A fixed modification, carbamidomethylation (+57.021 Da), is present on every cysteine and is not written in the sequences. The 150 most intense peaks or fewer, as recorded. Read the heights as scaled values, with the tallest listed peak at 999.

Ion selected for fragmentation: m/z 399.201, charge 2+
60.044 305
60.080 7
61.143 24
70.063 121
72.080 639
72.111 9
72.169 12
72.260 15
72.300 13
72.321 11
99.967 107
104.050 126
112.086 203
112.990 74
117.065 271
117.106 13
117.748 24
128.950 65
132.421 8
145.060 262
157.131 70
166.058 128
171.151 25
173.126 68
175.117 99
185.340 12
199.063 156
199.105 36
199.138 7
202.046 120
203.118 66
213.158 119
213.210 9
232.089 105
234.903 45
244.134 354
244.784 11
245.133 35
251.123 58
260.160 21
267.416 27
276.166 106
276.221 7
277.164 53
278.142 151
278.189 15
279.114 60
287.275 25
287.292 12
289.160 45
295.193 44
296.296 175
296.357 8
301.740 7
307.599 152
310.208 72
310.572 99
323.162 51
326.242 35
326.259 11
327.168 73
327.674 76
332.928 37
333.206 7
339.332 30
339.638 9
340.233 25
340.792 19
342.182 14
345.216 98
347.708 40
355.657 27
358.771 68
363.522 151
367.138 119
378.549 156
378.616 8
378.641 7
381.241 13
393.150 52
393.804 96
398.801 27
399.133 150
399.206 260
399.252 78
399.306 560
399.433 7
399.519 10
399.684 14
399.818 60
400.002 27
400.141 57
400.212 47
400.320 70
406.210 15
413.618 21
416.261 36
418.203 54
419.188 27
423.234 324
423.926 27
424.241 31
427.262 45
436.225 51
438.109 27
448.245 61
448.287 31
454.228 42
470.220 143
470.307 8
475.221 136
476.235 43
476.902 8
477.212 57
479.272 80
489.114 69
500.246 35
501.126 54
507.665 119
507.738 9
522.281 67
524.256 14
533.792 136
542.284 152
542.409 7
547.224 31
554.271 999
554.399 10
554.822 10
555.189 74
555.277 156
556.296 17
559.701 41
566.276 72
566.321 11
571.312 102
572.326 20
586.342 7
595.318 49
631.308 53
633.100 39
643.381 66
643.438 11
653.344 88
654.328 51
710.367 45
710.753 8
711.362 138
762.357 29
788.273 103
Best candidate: SGVMFTR
Reliability: secure, 99%
Runners-up: nothing close
Calculated monoisotopic mass: 796.3902 Da
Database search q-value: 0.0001
Protein: Phosphoenolpyruvate synthase (pps1, I3R2P5)
Position in protein: 186-192
Stretches of unproven order: none
Identified fragments:
  175.117 y1 +R
  276.166 y2 +T
  423.234 y3 +F
  554.271 y4 +M
  653.344 y5 +V
  710.367 y6 +G
  145.060 b2 +SG
  244.134 b3 +V
  406.210 y3-NH3
  60.044 a1
  117.065 a2
  72.080 Imm-V
  104.050 Imm-M
  112.086 Imm-R-NH3
  424.241 y3 isotope

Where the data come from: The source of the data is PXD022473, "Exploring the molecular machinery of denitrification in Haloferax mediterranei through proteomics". This one is from Haloferax mediterranei ATCC 33500. Experimental condition: strain: R-4 (ATCC 33500); material: membrane fraction (detergent micelles); genotype: wild type; treatment: anaerobic with 50 mM nitrate (denitrifying); time: 6 days anaerobic incubation; medium: 20% salt water with 0.5% yeast extract; extract: Triton X-100 solubilised membrane proteins; method: reversed-phase peptide LC, positive ESI QTOF, Auto MS/MS. enzyme=trypsin. For these spectra the fragmentation method was CID.